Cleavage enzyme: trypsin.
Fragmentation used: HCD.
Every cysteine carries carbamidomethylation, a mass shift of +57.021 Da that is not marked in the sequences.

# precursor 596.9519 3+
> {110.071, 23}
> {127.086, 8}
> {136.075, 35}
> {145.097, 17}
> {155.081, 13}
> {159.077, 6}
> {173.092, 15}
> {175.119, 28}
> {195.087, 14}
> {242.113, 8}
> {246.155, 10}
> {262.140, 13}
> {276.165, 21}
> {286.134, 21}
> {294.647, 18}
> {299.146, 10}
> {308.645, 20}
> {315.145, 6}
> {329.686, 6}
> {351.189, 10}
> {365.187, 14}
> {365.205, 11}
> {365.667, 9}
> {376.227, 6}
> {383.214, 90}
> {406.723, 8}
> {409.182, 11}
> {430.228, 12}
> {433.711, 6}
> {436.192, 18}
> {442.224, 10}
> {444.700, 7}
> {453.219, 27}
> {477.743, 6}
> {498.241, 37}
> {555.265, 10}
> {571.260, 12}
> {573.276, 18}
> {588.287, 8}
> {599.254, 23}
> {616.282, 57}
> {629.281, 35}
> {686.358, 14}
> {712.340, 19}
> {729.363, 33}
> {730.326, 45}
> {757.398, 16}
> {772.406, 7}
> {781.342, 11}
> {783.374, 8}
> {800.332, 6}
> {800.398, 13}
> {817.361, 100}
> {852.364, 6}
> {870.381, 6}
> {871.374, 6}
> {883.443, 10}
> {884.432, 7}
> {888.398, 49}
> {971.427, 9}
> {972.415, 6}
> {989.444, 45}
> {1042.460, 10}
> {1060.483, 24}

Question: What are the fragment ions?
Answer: 110.071 is H immonium, 136.075 is Y immonium, 145.097 is int. AT-CO, 155.081 is int. AT-H2O, 159.077 is int. AS, 173.092 is int. AT, 175.119 is y1, 246.155 is y2, 308.645 is b5++, 315.145 is y5++, 365.187 is b6++, 365.205 is y3-H2O, 365.667 is y6++, 383.214 is y3, 409.182 is y7++, 436.192 is b4-NH3, 442.224 is b8-H2O++, 444.700 is y8++, 453.219 is b4, 477.743 is b9-H2O++, 498.241 is y4, 588.287 is a5, 599.254 is b5-NH3, 616.282 is b5, 629.281 is y5, 712.340 is b6-NH3, 729.363 is b6, 730.326 is y6, 772.406 is a7, 783.374 is b7-NH3, 800.332 is y7-NH3, 800.398 is b7, 817.361 is y7, 870.381 is y8-H2O, 871.374 is y8-NH3, 883.443 is b8-H2O, 884.432 is b8-NH3, 888.398 is y8, 971.427 is y9-H2O, 972.415 is y9-NH3, 989.444 is y9, 1060.483 is y10

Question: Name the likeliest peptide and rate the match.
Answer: [Carbamyl]-HGSKYLATASTMDHAR (confidence 98%)

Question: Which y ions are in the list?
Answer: y1, y2, y3, y4, y5, y6, y7, y8, y9 and y10.